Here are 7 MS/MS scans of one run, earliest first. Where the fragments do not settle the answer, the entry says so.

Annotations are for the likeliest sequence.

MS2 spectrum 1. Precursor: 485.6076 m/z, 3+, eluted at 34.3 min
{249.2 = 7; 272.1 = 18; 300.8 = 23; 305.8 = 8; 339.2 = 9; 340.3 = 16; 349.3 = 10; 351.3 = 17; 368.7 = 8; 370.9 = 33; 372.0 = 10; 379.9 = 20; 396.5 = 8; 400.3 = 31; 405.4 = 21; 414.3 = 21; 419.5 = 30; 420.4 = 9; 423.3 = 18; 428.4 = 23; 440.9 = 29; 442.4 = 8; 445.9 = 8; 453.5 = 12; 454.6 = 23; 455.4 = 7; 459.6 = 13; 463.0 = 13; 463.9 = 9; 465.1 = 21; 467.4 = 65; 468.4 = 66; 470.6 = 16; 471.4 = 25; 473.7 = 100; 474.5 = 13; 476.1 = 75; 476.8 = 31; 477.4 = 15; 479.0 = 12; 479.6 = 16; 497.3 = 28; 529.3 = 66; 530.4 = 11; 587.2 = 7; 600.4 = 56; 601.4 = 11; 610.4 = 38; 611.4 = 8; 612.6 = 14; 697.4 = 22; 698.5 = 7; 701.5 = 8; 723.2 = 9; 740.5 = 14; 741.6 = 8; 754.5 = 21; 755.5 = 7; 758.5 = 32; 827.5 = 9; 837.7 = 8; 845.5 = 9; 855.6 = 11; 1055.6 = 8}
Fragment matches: y2 +PR at 272.1, y3 +K at 400.3, y4 +E at 529.3, y5 +A at 600.4, y5^2+ at 300.8, y6 +T at 701.5, y6^2+ at 351.3, y7 +G at 758.5, y7^2+ at 379.9, y8 +S at 845.5, y8^2+ at 423.3, y11^2+ +TNL at 587.2, b4 at 497.3, b4^2+ at 249.2, b5 +L at 610.4, b5^2+ at 305.8, b6 +S at 697.4, b6^2+ at 349.3, b7 +G at 754.5, b8 +T at 855.6, b8^2+ at 428.4, b10 +AE at 1055.6, y7-H2O at 740.5, y7-H2O^2+ at 370.9, b6-H2O^2+ at 340.3, b8-H2O^2+ at 419.5, y4 13C at 530.4, y5 13C at 601.4, b5 13C at 611.4, b6 13C at 698.5, y7-H2O 13C at 741.6, b7 13C at 755.5
Likeliest peptide: [+26.0157]-VRTNLSGTAEKPR
Conf.: strong, 85%
Not ruled out: none in contention
Monoisotopic mass: 1453.8001 Da
Intensity explained: 47%
Precursor neutral mass: 1453.801 Da

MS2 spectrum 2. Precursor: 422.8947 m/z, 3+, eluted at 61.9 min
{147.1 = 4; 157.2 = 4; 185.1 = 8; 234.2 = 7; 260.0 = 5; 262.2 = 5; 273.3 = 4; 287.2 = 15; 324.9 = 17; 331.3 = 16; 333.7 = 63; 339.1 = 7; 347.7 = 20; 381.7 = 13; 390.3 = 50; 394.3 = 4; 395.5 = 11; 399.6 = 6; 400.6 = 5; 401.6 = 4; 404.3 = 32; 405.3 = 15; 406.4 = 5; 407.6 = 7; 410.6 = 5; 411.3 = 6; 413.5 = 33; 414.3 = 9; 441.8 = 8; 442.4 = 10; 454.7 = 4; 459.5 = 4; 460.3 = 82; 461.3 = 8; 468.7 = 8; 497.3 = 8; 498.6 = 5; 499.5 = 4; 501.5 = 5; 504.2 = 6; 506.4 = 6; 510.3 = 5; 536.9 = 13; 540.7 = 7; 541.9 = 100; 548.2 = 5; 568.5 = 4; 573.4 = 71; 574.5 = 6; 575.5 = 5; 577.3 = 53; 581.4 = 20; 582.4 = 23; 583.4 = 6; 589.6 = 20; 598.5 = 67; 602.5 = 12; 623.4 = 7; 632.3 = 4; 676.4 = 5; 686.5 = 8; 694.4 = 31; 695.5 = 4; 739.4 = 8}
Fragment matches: y1 +K at 147.1, y3 +AI at 331.3, y4 +E at 460.3, y5 +I at 573.4, y5^2+ at 287.2, y6 +I at 686.5, y10^2+ at 598.5, b5 at 581.4, b6 +I at 694.4, b6^2+ at 347.7, b7^2+ +I at 404.3, y4-H2O at 442.4, y10-H2O^2+ at 589.6, y4 13C at 461.3, y5 13C at 574.5, b6 13C at 695.5
Likeliest peptide: AN[+0.9840]HEQIIEAIK
Conf.: strong, 90%
Not ruled out: ANHEQ[+0.9840]IIEAIK, very weak, 5%
These differ only in where the modification sits.
Monoisotopic mass: 1265.6616 Da
Intensity explained: 40%
Precursor neutral mass: 1265.662 Da

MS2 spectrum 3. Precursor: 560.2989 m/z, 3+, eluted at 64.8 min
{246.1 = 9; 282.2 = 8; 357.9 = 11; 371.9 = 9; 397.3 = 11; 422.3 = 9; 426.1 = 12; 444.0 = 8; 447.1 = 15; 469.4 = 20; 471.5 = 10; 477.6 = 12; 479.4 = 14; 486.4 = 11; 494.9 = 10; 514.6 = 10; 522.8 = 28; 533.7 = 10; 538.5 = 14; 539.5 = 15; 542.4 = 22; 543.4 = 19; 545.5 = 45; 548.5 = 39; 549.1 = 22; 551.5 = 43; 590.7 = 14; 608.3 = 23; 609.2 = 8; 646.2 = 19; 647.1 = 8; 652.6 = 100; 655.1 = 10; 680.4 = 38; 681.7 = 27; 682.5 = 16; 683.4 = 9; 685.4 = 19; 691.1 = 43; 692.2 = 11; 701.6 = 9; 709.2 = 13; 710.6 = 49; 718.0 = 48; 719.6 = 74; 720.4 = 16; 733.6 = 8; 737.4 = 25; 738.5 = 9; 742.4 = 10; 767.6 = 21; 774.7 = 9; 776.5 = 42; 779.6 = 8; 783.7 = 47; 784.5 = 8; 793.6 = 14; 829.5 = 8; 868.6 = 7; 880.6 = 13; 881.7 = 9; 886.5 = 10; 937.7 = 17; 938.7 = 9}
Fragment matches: y3 +FKK at 422.3, y4 +E at 551.5, y5 +E at 680.4, y6 +L at 793.6, y6^2+ at 397.3, y7 +S at 880.6, y8 +G at 937.7, y8^2+ at 469.4, y11^2+ +EQW at 691.1, b5 at 742.4, b5^2+ at 371.9, b7 +GS at 886.5, b7^2+ at 444.0, b4-H2O at 538.5, b7-H2O at 868.6, y7 13C at 881.7, y8 13C at 938.7
Likeliest peptide: [+57.0215]-IKEQWGSLEEFKK
Conf.: moderate, 65%
Not ruled out: IK[+57.0215]EQWGSLEEFKK, very weak, 5%
These differ only in where the modification sits.
Precursor neutral mass: 1677.875 Da

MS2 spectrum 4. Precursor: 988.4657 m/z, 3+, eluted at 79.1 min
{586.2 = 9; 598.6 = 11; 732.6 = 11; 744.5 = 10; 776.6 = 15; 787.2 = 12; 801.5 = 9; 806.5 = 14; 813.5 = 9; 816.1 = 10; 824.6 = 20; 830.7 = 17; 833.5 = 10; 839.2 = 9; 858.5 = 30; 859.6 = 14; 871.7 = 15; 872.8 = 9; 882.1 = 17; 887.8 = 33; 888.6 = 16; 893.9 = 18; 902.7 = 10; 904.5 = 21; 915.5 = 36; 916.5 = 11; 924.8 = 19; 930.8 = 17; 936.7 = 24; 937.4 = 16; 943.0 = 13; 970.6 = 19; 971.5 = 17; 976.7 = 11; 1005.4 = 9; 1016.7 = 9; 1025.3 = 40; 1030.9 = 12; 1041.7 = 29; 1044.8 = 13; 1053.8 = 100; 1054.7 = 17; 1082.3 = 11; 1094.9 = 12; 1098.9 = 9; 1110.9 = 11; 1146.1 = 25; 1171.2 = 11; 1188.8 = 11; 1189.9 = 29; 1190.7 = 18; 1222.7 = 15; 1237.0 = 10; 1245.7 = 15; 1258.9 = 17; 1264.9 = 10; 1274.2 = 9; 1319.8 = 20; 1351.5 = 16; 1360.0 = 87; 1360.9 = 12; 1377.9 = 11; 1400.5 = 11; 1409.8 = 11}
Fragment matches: none made
Likeliest peptide: none found
Precursor neutral mass: 2962.375 Da

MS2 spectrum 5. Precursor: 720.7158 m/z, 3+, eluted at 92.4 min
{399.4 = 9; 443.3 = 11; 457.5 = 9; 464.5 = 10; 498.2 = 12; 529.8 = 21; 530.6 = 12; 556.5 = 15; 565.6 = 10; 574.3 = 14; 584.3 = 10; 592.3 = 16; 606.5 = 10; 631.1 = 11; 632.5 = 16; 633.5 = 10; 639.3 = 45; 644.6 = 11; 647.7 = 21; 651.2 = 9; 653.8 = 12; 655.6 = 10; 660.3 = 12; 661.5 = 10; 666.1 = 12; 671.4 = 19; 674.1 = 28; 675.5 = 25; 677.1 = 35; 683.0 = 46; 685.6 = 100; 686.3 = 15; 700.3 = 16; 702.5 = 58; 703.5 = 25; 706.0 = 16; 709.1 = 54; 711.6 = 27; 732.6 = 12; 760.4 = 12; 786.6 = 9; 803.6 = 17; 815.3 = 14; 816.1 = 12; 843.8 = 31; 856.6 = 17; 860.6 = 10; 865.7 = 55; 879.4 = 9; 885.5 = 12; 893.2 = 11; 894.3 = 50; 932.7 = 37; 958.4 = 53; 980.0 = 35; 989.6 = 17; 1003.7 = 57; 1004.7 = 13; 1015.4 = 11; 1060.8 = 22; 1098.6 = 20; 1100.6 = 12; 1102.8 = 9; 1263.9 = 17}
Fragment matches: y6 at 675.5, y7 +Q at 803.6, y8 +E at 932.7, y9 +A at 1003.7, y10 +V at 1102.8, y12^2+ +NA at 644.6, y15^2+ +DLI at 815.3, y16^2+ +T at 865.7, b16^2+ at 893.2, y16-H2O^2+ or b7-NH3 at 856.6, y9 13C at 1004.7
Likeliest peptide: [+57.0215]-MNKTDLINAVAEQADLTKK
Conf.: weak, 55%
Not ruled out: MNKTD[+57.0215]LINAVAEQADLTKK, very weak, 10%
These differ only in where the modification sits.
Precursor neutral mass: 2159.126 Da

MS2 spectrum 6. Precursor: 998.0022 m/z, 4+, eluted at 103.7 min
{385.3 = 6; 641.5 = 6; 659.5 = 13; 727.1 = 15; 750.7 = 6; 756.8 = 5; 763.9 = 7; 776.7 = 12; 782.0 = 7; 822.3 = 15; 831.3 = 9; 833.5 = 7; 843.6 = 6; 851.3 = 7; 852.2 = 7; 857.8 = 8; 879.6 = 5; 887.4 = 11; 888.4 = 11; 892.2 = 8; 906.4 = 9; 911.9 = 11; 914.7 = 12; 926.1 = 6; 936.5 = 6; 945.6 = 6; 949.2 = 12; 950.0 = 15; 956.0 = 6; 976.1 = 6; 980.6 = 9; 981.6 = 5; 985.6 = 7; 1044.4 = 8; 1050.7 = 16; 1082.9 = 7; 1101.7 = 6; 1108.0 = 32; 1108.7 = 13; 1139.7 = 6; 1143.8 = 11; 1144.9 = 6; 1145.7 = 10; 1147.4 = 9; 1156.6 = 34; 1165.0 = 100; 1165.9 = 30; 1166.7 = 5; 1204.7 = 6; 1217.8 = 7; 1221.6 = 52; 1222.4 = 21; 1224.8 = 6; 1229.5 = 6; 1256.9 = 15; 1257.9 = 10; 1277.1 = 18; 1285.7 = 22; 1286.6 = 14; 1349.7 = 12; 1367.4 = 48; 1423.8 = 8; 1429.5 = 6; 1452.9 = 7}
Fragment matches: y6 at 659.5, y8 +ID at 887.4, y13 at 1452.9, y13^2+ at 727.1, y14^2+ +V at 776.7, y16^2+ +YI at 914.7, y19^2+ +NSA at 1050.7, y20^2+ +N[+0.9840] at 1108.0, y21^2+ +N at 1165.0, y22^2+ +I at 1221.6, y23^2+ +Q at 1285.7, y23^3+ at 857.8, y24^2+ +Y at 1367.4, y24^3+ at 911.9, y25^2+ +I at 1423.8, y30^3+ at 1082.9, b9 at 843.6, b13 at 1143.8, b14 +I at 1256.9, b17^2+ +YQI at 831.3, b19^2+ +NN[+0.9840] at 945.6, y6-H2O at 641.5, b13 13C at 1144.9, b14 13C at 1257.9
Likeliest peptide: SSKPSEAGVGSGVIYQINN[+0.9840]NSAYIVTNNHVIDGANEIR
Conf.: very weak, 35%
Not ruled out: SSKPSEAGVGSGVIYQIN[+0.9840]NNSAYIVTNNHVIDGANEIR, very weak, 30%; SSKPSEAGVGSGVIYQINNN[+0.9840]SAYIVTNNHVIDGANEIR, very weak, 10%; SSKPSEAGVGSGVIYQINNNSAYIVTNN[+0.9840]HVIDGANEIR, very weak, 5%
These differ only in where the modification sits.
Precursor neutral mass: 3987.980 Da

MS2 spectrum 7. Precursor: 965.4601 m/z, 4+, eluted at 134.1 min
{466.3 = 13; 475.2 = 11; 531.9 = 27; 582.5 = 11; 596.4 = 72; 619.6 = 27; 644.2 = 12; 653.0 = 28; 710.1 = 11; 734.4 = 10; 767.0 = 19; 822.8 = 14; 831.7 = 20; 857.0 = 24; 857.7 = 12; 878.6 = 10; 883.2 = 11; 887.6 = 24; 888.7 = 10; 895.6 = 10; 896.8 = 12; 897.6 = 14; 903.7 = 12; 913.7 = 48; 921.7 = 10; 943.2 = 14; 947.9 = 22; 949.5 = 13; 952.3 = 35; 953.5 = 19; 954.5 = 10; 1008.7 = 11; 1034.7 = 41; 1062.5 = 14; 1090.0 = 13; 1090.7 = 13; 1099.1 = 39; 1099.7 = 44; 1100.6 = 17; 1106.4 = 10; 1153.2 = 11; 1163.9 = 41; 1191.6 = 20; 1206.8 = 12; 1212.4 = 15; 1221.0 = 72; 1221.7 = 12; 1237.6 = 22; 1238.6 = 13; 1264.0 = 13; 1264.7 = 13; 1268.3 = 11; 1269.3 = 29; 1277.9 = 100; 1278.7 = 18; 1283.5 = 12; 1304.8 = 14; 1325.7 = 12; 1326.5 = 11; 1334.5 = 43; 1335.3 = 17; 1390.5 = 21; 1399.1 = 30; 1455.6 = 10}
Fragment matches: y3 +YRK at 466.3, y7 at 921.7, y14^2+ at 857.0, y15^2+ +L at 913.7, y17^2+ +EL at 1034.7, y18^2+ +E at 1099.1, y19^2+ +E at 1163.9, y20^2+ +N at 1221.0, y21^2+ +N at 1277.9, y22^2+ +I at 1334.5, y23^2+ +E at 1399.1, y24^2+ +L at 1455.6, b6 at 734.4, b8 +SQ at 949.5, b8^2+ at 475.2, b9 +L at 1062.5, b9^2+ at 531.9, b10 +E at 1191.6, b10^2+ at 596.4, b11^2+ +I at 653.0, b13^2+ +NN at 767.0, b14^2+ +E at 831.7
Likeliest peptide: TEHNHDSQLEINNEEELLTLFDEEGNEVLYRK as its M+1 isotope
Conf.: moderate, 70%
Not ruled out: TEHNHDSQLEINN[+0.9840]EEELLTLFDEEGNEVLYRK, very weak, 5%; TEHNHDSQLEINNEEELLTLFDEEGN[+0.9840]EVLYRK, very weak, 5%
Precursor neutral mass: 3857.811 Da (M+1 peak)

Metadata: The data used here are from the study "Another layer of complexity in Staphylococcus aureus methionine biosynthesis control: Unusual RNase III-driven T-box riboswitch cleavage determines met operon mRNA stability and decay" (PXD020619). The sample originates from Staphylococcus aureus subsp. aureus str. Newman. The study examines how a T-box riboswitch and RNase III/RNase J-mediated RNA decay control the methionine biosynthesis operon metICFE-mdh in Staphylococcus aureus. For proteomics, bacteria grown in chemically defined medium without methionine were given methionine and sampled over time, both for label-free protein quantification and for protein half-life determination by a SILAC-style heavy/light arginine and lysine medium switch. Protein cleavage by trypsin. Precursors were fragmented using CID. Fragment masses are of low resolution, good to about 0.5 m/z.